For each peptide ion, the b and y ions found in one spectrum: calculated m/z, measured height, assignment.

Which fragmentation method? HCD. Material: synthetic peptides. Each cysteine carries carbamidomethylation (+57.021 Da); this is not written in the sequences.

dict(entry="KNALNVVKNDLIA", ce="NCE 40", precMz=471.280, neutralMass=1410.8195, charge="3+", mzs=[203.14, 243.15, 314.18, 320.69, 427.27, 491.30, 541.31, 548.81, 585.35, 605.35, 640.38, 673.39, 739.45, 867.54, 981.58, 1096.61], intensities=[65, 60, 42, 4, 42, 23, 54, 97, 3, 7, 100, 4, 90, 13, 4, 5], annotation=["y2", "b2", "b3", "b6++", "b4", "b9++", "b5", "b10++", "y11++", "b11++", "b6", "y6", "b7", "b8", "b9", "b10"])

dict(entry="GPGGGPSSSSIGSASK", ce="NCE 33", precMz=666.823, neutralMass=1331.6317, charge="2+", mzs=[147.11, 155.08, 212.10, 234.14, 269.12, 305.18, 326.15, 392.21, 423.20, 449.24, 504.25, 510.23, 532.76, 562.32, 589.79, 597.26, 638.31, 684.29, 736.38, 771.33, 823.42, 884.41, 910.45, 941.43, 1007.50, 1028.46, 1064.52, 1099.50, 1121.54, 1178.56], intensities=[22, 62, 49, 52, 60, 26, 89, 19, 6, 78, 40, 9, 9, 21, 4, 6, 82, 3, 40, 5, 39, 5, 25, 3, 100, 3, 50, 4, 30, 70], annotation=["y1", "b2", "b3", "y2", "b4", "y3", "b5", "y4", "b6", "y5", "y11++", "b7", "y12++", "y6", "y14++", "b8", "y15++", "b9", "y8", "b10", "y9", "b11", "y10", "b12", "y11", "b13", "y12", "b14", "y13", "y14"])

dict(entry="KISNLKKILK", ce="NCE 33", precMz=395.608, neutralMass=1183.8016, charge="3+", mzs=[147.11, 242.19, 260.20, 371.78, 373.28, 428.80, 443.26, 463.31, 472.32, 501.38, 519.86, 528.86, 556.35, 629.47, 684.44, 742.55, 856.60, 943.63], intensities=[100, 47, 59, 4, 38, 16, 5, 28, 75, 52, 19, 47, 14, 37, 57, 12, 18, 20], annotation=["y1", "b2", "y2", "y6++", "y3", "y7++", "b4", "b8++", "y8++", "y4", "b9++", "y9++", "b5", "y5", "b6", "y6", "y7", "y8"])

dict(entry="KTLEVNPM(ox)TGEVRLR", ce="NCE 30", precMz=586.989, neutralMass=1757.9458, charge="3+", mzs=[175.12, 230.15, 272.19, 288.20, 343.23, 365.22, 391.72, 415.75, 472.28, 537.79, 571.34, 594.81, 644.35, 685.39, 708.87, 729.44, 736.38, 765.41, 815.93, 1074.57], intensities=[10, 13, 6, 3, 4, 2, 1, 2, 3, 19, 4, 22, 34, 4, 34, 2, 1, 81, 100, 1], annotation=["y1", "b2", "y4++", "y2", "b3", "y6++", "b7++", "y7++", "b4", "y9++", "b5", "y10++", "y11++", "b6", "y12++", "y6", "b13++", "y13++", "y14++", "y9"])

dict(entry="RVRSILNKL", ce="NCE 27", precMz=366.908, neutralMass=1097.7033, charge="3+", mzs=[132.10, 206.64, 250.16, 256.18, 260.20, 306.70, 363.24, 374.24, 420.26, 484.31, 487.32, 612.39, 725.48, 839.52], intensities=[25, 6, 9, 2, 6, 18, 38, 3, 72, 100, 2, 2, 2, 2], annotation=["y1", "b3++", "b4++", "b2", "y2", "b5++", "b6++", "y3", "b7++", "b8++", "y4", "b5", "b6", "b7"])

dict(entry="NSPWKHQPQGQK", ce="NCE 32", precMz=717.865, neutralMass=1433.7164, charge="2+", mzs=[147.11, 299.14, 332.19, 557.30, 617.33, 644.81, 660.84, 685.36, 822.42, 878.43, 950.52, 1136.60], intensities=[21, 16, 33, 100, 97, 9, 28, 13, 63, 20, 30, 23], annotation=["y1", "b3", "y3", "y5", "y10++", "b11++", "y11++", "y6", "y7", "b7", "y8", "y9"])

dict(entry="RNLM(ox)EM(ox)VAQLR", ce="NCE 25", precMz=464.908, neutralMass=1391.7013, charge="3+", mzs=[175.12, 244.15, 266.14, 271.15, 288.20, 293.69, 330.66, 367.20, 384.24, 404.18, 416.26, 431.73, 453.71, 487.30, 489.23, 505.24, 531.27, 586.37, 660.31, 733.40, 807.35, 862.45, 906.42, 977.45], intensities=[6, 3, 11, 6, 9, 2, 21, 4, 27, 62, 28, 1, 6, 100, 2, 3, 27, 64, 40, 10, 24, 10, 5, 2], annotation=["y1", "y4++", "b4++", "b2", "y2", "y5++", "b5++", "y6++", "b3", "b6++", "y3", "y7++", "b7++", "y4", "b8++", "y8++", "b4", "y5", "b5", "y6", "b6", "y7", "b7", "b8"])

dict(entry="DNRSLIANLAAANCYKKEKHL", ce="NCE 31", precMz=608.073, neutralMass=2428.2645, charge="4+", mzs=[132.10, 269.16, 385.71, 397.26, 442.73, 499.27, 570.31, 586.29, 610.32, 645.83, 681.35, 699.38, 716.87, 770.42, 773.41, 830.44, 884.46], intensities=[23, 31, 11, 10, 11, 28, 6, 38, 16, 28, 92, 43, 100, 25, 23, 19, 64], annotation=["y1", "y2", "b7++", "y3", "b8++", "b9++", "b11++", "b5", "y9++", "y10++", "y11++", "b6", "y12++", "b7", "y13++", "y14++", "b8"])

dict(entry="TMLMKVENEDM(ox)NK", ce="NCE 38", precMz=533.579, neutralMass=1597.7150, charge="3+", mzs=[147.11, 233.10, 261.16, 346.18, 408.19, 523.22, 561.76, 605.31, 627.28, 652.26, 683.82, 704.38, 766.30, 895.35, 994.41, 1122.51, 1253.55], intensities=[31, 100, 45, 13, 53, 44, 57, 2, 25, 20, 14, 3, 41, 70, 68, 19, 5], annotation=["y1", "b2", "y2", "b3", "y3", "y4", "y9++", "b5", "y10++", "y5", "y11++", "b6", "y6", "y7", "y8", "y9", "y10"])

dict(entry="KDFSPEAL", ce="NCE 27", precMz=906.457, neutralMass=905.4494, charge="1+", mzs=[429.23, 478.23, 516.27, 704.33, 775.36], intensities=[100, 75, 21, 28, 80], annotation=["y4", "b4", "y5", "b6", "b7"])

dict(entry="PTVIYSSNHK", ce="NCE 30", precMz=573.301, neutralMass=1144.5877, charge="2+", mzs=[147.11, 199.11, 284.17, 298.18, 368.17, 398.21, 411.26, 424.72, 474.25, 485.25, 524.77, 572.28, 574.32, 735.34, 848.43, 947.49, 1048.54], intensities=[29, 62, 18, 55, 2, 3, 14, 4, 7, 9, 10, 38, 3, 100, 90, 74, 35], annotation=["y1", "b2", "y2", "b3", "y6++", "y3", "b4", "y7++", "y8++", "y4", "y9++", "y5", "b5", "y6", "y7", "y8", "y9"])

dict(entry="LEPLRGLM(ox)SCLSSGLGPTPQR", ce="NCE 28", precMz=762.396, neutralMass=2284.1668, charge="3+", mzs=[175.12, 243.13, 299.67, 328.18, 384.72, 400.23, 413.23, 456.75, 500.26, 501.28, 587.29, 598.33, 609.37, 643.83, 655.35, 687.35, 730.87, 759.38, 768.44, 815.92, 825.46, 844.43, 912.49, 926.51, 943.48, 999.52, 1022.03, 1112.61, 1173.58, 1286.66, 1517.75, 1687.85], intensities=[9, 43, 11, 5, 2, 32, 3, 3, 4, 3, 13, 67, 4, 11, 100, 14, 3, 10, 20, 4, 31, 9, 30, 6, 4, 43, 60, 6, 6, 7, 5, 3], annotation=["y1", "b2", "y5++", "y6++", "y7++", "y3", "y8++", "y9++", "y10++", "y4", "b10++", "y5", "b5", "b11++", "y6", "b12++", "b13++", "b14++", "y7", "b15++", "y8", "b16++", "y9", "b8", "b18++", "y10", "y19++", "y11", "b10", "b11", "b14", "b16"])

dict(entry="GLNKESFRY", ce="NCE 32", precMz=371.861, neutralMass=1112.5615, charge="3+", mzs=[171.11, 182.08, 285.16, 338.18, 415.21, 472.24, 485.25, 542.29, 572.28, 701.33, 829.42], intensities=[9, 4, 1, 12, 11, 8, 21, 2, 89, 100, 7], annotation=["b2", "y1", "b3", "y2", "y6++", "y7++", "y3", "b5", "y4", "y5", "y6"])